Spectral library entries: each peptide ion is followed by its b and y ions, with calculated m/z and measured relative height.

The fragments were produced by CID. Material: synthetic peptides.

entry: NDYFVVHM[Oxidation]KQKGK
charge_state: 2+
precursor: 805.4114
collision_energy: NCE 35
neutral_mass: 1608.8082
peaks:
- 230.0771(1) [b2]
- 332.2292(12) [y3]
- 368.2127(1) [y6++]
- 393.1405(45) [b3]
- 436.7422(2) [y7++]
- 438.2060(1) [b7++]
- 460.2878(13) [y4]
- 486.2764(5) [y8++]
- 535.8106(7) [y9++]
- 540.2089(21) [b4]
- 588.3828(18) [y5]
- 609.3448(18) [y10++]
- 639.2773(37) [b5]
- 690.8765(100) [y11++]
- 703.8479(70) [b11++]
- 732.3586(44) [b12++]
- 735.4182(31) [y6]
- 738.3457(15) [b6]
- 748.3900(14) [y12++]
- 872.4771(62) [y7]
- 875.4046(28) [b7]
- 971.5455(54) [y8]
- 1022.4400(16) [b8]
- 1070.6139(29) [y9]
- 1150.5350(19) [b9]
- 1217.6824(10) [y10]
- 1278.5936(6) [b10]
- 1380.7456(2) [y11]
- 1406.6885(10) [b11]
- 1463.7100(4) [b12]
- 1495.7726(1) [y12]
$$$$

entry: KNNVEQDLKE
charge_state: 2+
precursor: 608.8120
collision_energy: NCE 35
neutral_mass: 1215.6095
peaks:
- 243.1452(4) [b2]
- 276.1554(16) [y2]
- 293.1532(1) [b5++]
- 357.1825(4) [b6++]
- 357.1881(4) [b3]
- 381.1874(1) [y6++]
- 389.2395(47) [y3]
- 414.6960(1) [b7++]
- 430.7216(1) [y7++]
- 456.2565(9) [b4]
- 471.2380(1) [b8++]
- 504.2664(7) [y4]
- 544.7646(4) [y9++]
- 585.2991(13) [b5]
- 632.3250(9) [y5]
- 713.3577(8) [b6]
- 761.3676(20) [y6]
- 828.3846(100) [b7]
- 860.4360(6) [y7]
- 941.4687(90) [b8]
- 974.4789(10) [y8]
- 1069.5636(7) [b9]
- 1088.5219(37) [y9]
$$$$

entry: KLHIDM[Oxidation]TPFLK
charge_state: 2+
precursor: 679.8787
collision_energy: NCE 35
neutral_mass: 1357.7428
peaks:
- 242.1863(6) [b2]
- 260.1969(4) [y2]
- 303.1865(1) [y5++]
- 304.1818(1) [b5++]
- 377.6995(1) [b6++]
- 379.2452(8) [b3]
- 407.2653(2) [y3]
- 428.2233(2) [b7++]
- 434.2177(7) [y7++]
- 490.7597(3) [y8++]
- 492.3293(16) [b4]
- 504.3181(16) [y4]
- 550.2839(17) [b9++]
- 559.2892(100) [y9++]
- 605.3657(7) [y5]
- 606.8259(17) [b10++]
- 607.3562(58) [b5]
- 752.4011(25) [y6]
- 754.3916(4) [b6]
- 855.4393(8) [b7]
- 867.4280(38) [y7]
- 952.4921(2) [b8]
- 980.5121(30) [y8]
- 1099.5604(13) [b9]
- 1117.5710(14) [y9]
- 1212.6445(20) [b10]
- 1230.6552(22) [y10]
$$$$

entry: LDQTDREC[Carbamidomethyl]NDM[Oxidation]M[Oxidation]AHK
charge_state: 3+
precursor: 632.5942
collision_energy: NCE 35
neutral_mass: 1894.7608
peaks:
- 229.1183(19) [b2]
- 284.1717(6) [y2]
- 325.1435(15) [y5++]
- 355.2088(7) [y3]
- 357.1768(16) [b3]
- 365.1799(3) [b6++]
- 382.6569(4) [y6++]
- 439.6784(6) [y7++]
- 458.2245(6) [b4]
- 502.2442(10) [y4]
- 519.6937(25) [y8++]
- 573.2515(19) [b5]
- 584.2150(19) [y9++]
- 624.2515(48) [b10++]
- 649.2796(19) [y5]
- 662.2656(45) [y10++]
- 697.7692(4) [b11++]
- 719.7791(32) [y11++]
- 729.3526(10) [b6]
- 764.3066(9) [y6]
- 770.3029(100) [y12++]
- 771.2869(55) [b12++]
- 834.3322(84) [y13++]
- 858.3952(14) [b7]
- 875.3349(37) [b14++]
- 878.3495(15) [y7]
- 891.8456(85) [y14++]
- 1018.4258(7) [b8]
- 1132.4688(3) [b9]
- 1247.4957(11) [b10]
- 1612.6036(1) [b13]
$$$$

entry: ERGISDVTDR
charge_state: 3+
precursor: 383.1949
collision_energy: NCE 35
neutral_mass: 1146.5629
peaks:
- 172.0899(1) [b3++]
- 175.1190(6) [y1]
- 196.1004(7) [y3++]
- 228.6319(1) [b4++]
- 245.6346(24) [y4++]
- 272.1479(5) [b5++]
- 286.1510(2) [b2]
- 290.1459(12) [y2]
- 303.1481(12) [y5++]
- 329.6614(18) [b6++]
- 343.1725(1) [b3]
- 346.6641(15) [y6++]
- 379.1956(1) [b7++]
- 391.1936(100) [y3]
- 403.2061(2) [y7++]
- 429.7194(4) [b8++]
- 431.7169(1) [y8++]
- 456.2565(7) [b4]
- 487.2329(3) [b9++]
- 490.2620(29) [y4]
- 509.7674(4) [y9++]
- 543.2885(8) [b5]
- 605.2889(8) [y5]
- 658.3155(16) [b6]
- 692.3210(1) [y6]
- 757.3839(2) [b7]
$$$$

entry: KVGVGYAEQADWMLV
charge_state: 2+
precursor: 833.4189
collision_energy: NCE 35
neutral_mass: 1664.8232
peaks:
- 285.1921(1) [b3]
- 362.2108(2) [y3]
- 384.2605(5) [b4]
- 441.2820(2) [b5]
- 466.7455(1) [b9++]
- 502.2640(2) [b10++]
- 548.2901(4) [y4]
- 604.3453(9) [b6]
- 652.8171(7) [b12++]
- 663.3171(1) [y5]
- 675.3824(8) [b7]
- 718.3373(39) [b13++]
- 734.3542(8) [y6]
- 774.8794(100) [b14++]
- 804.4250(11) [b8]
- 862.4128(4) [y7]
- 932.4836(8) [b9]
- 991.4553(4) [y8]
- 1003.5208(9) [b10]
- 1062.4924(5) [y9]
- 1118.5476(9) [b11]
- 1225.5558(1) [y10]
- 1282.5773(3) [y11]
- 1304.6270(17) [b12]
- 1381.6456(1) [y12]
- 1435.6675(20) [b13]
- 1438.6671(4) [y13]
- 1548.7516(1) [b14]
$$$$

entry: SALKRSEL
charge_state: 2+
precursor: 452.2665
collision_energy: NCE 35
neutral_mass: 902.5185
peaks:
- 132.1019(1) [y1]
- 159.0764(8) [b2]
- 261.1445(1) [y2]
- 272.1605(3) [b3]
- 278.6819(1) [b5++]
- 316.6899(15) [y5++]
- 322.1979(3) [b6++]
- 348.1765(1) [y3]
- 373.2320(100) [y6++]
- 386.7192(37) [b7++]
- 400.2554(1) [b4]
- 408.7505(25) [y7++]
- 504.2776(29) [y4]
- 556.3566(6) [b5]
- 632.3726(52) [y5]
- 643.3886(2) [b6]
- 745.4567(29) [y6]
- 772.4312(3) [b7]
- 816.4938(1) [y7]
$$$$

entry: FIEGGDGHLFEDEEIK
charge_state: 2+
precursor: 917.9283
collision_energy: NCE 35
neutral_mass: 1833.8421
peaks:
- 260.1969(3) [y2]
- 261.1598(1) [b2]
- 389.2395(4) [y3]
- 390.2024(3) [b3]
- 407.1799(1) [b8++]
- 447.2238(1) [b4]
- 463.7220(1) [b9++]
- 504.2453(1) [b5]
- 518.2820(28) [y4]
- 537.2562(3) [b10++]
- 580.2852(1) [y9++]
- 601.7775(2) [b11++]
- 608.7958(5) [y10++]
- 619.2722(9) [b6]
- 633.3090(23) [y5]
- 659.2910(3) [b12++]
- 666.3093(9) [y11++]
- 676.2937(2) [b7]
- 694.8201(4) [y12++]
- 723.8123(72) [b13++]
- 762.3516(25) [y6]
- 787.8521(100) [y14++]
- 788.3336(100) [b14++]
- 813.3526(36) [b8]
- 844.8755(20) [b15++]
- 909.4200(85) [y7]
- 926.4366(21) [b9]
- 1022.5041(47) [y8]
- 1073.5051(24) [b10]
- 1159.5630(18) [y9]
- 1202.5476(26) [b11]
- 1216.5845(47) [y10]
- 1317.5746(40) [b12]
- 1331.6113(9) [y11]
- 1388.6328(9) [y12]
- 1445.6543(23) [y13]
- 1446.6172(26) [b13]
- 1574.6969(18) [y14]
- 1575.6598(44) [b14]
- 1688.7439(19) [b15]
$$$$

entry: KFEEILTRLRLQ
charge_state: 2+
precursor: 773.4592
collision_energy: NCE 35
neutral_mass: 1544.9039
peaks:
- 260.1605(5) [y2]
- 276.1707(5) [b2]
- 405.2133(4) [b3]
- 416.2616(8) [y3]
- 431.2395(1) [b7++]
- 450.2929(1) [y7++]
- 509.2900(3) [b8++]
- 529.3456(16) [y4]
- 534.2559(6) [b4]
- 565.8320(4) [b9++]
- 571.3562(39) [y9++]
- 635.8775(32) [y10++]
- 643.8826(82) [b10++]
- 647.3399(8) [b5]
- 685.4468(15) [y5]
- 709.4117(100) [y11++]
- 760.4240(13) [b6]
- 786.4944(4) [y6]
- 861.4716(4) [b7]
- 899.5785(7) [y7]
- 1012.6626(14) [y8]
- 1017.5728(9) [b8]
- 1130.6569(4) [b9]
- 1141.7052(4) [y9]
- 1270.7478(12) [y10]
- 1286.7579(3) [b10]
- 1399.8420(20) [b11]
- 1417.8162(1) [y11]
$$$$

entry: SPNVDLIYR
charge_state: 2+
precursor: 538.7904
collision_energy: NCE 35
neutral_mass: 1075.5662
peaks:
- 175.1190(4) [y1]
- 185.0921(8) [b2]
- 299.1350(8) [b3]
- 338.1823(22) [y2]
- 340.1923(1) [y5++]
- 389.7265(1) [y6++]
- 398.2034(24) [b4]
- 446.7480(5) [y7++]
- 451.2664(19) [y3]
- 495.2744(35) [y8++]
- 513.2303(11) [b5]
- 564.3504(21) [y4]
- 626.3144(6) [b6]
- 679.3774(100) [y5]
- 739.3985(6) [b7]
- 778.4457(23) [y6]
- 892.4887(22) [y7]
- 902.4618(2) [b8]
- 989.5414(1) [y8]
$$$$

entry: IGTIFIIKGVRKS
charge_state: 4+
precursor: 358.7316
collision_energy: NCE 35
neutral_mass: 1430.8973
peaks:
- 106.0499(1) [y1]
- 130.7535(1) [y3+++]
- 171.1128(3) [b2]
- 225.4818(1) [y6+++]
- 234.1448(1) [y2]
- 245.1608(1) [y4++]
- 263.1765(1) [y7+++]
- 272.1605(2) [b3]
- 273.6715(1) [y5++]
- 300.8712(1) [y8+++]
- 337.7190(2) [y6++]
- 349.8940(3) [y9+++]
- 385.2445(1) [b4]
- 387.5887(7) [y10+++]
- 390.2459(1) [y3]
- 394.2610(5) [y7++]
- 400.2605(1) [b11+++]
- 421.2712(21) [y11+++]
- 440.2784(100) [y12+++]
- 442.9589(2) [b12+++]
- 443.7917(1) [b8++]
- 450.8031(7) [y8++]
- 472.3024(1) [b9++]
- 489.3144(1) [y4]
- 521.8366(1) [b10++]
- 524.3373(19) [y9++]
- 532.3130(1) [b5]
- 546.3358(2) [y5]
- 580.8793(11) [y10++]
- 631.4032(1) [y11++]
- 645.3970(1) [b6]
- 674.4308(1) [y6]
- 787.5148(1) [y7]
$$$$

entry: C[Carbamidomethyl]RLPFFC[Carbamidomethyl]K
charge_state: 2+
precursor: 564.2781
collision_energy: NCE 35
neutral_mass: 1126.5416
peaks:
- 264.1416(1) [b4++]
- 301.1438(3) [y4++]
- 307.1435(36) [y2]
- 317.1390(16) [b2]
- 349.6702(3) [y5++]
- 406.2122(4) [y6++]
- 411.2100(12) [b6++]
- 430.2231(23) [b3]
- 454.2119(32) [y3]
- 484.2628(8) [y7++]
- 491.2253(28) [b7++]
- 527.2759(20) [b4]
- 601.2803(8) [y4]
- 674.3443(55) [b5]
- 698.3331(32) [y5]
- 811.4171(13) [y6]
- 821.4127(100) [b6]
- 967.5182(1) [y7]
- 981.4434(50) [b7]
$$$$

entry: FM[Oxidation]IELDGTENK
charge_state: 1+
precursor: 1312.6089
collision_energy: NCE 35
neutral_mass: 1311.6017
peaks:
- 390.1983(2) [y3]
- 408.1952(1) [b3]
- 491.2460(4) [y4]
- 537.2377(5) [b4]
- 548.2675(100) [y5]
- 650.3218(4) [b5]
- 663.2944(25) [y6]
- 765.3488(6) [b6]
- 776.3785(35) [y7]
- 822.3702(1) [b7]
- 905.4211(22) [y8]
- 923.4179(4) [b8]
- 1018.5051(16) [y9]
- 1052.4604(7) [b9]
- 1165.5405(2) [y10]
- 1166.5034(7) [b10]
$$$$

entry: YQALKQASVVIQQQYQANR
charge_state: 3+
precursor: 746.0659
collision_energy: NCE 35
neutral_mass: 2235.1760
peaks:
- 244.6324(2) [y4++]
- 289.1619(16) [y2]
- 292.1292(5) [b2]
- 326.1641(5) [y5++]
- 360.1990(36) [y3]
- 363.1663(6) [b3]
- 390.1934(3) [y6++]
- 402.2242(4) [b7++]
- 445.7402(16) [b8++]
- 454.2227(5) [y7++]
- 476.2504(6) [b4]
- 488.2576(66) [y4]
- 495.2744(23) [b9++]
- 518.2520(24) [y8++]
- 544.8086(34) [b10++]
- 574.7940(19) [y9++]
- 601.3506(39) [b11++]
- 604.3453(9) [b5]
- 651.3209(65) [y5]
- 665.3799(42) [b12++]
- 673.8624(11) [y11++]
- 717.3784(18) [y12++]
- 729.4092(100) [b13++]
- 732.4039(16) [b6]
- 779.3795(34) [y6]
- 793.4385(66) [b14++]
- 803.4410(8) [b7]
- 816.9263(13) [y14++]
- 874.9702(46) [b15++]
- 880.9738(10) [y15++]
- 890.4730(21) [b8]
- 907.4380(44) [y7]
- 937.5157(1) [y16++]
- 938.9995(57) [b16++]
- 973.0343(3) [y17++]
- 974.5180(45) [b17++]
- 989.5414(21) [b9]
- 1031.5394(42) [b18++]
- 1035.4966(32) [y8]
- 1088.6099(21) [b10]
- 1148.5807(12) [y9]
- 1201.6940(13) [b11]
- 1247.6492(5) [y10]
- 1329.7526(3) [b12]
- 1346.7175(2) [y11]
- 1457.8110(4) [b13]
- 1504.7866(1) [y13]
$$$$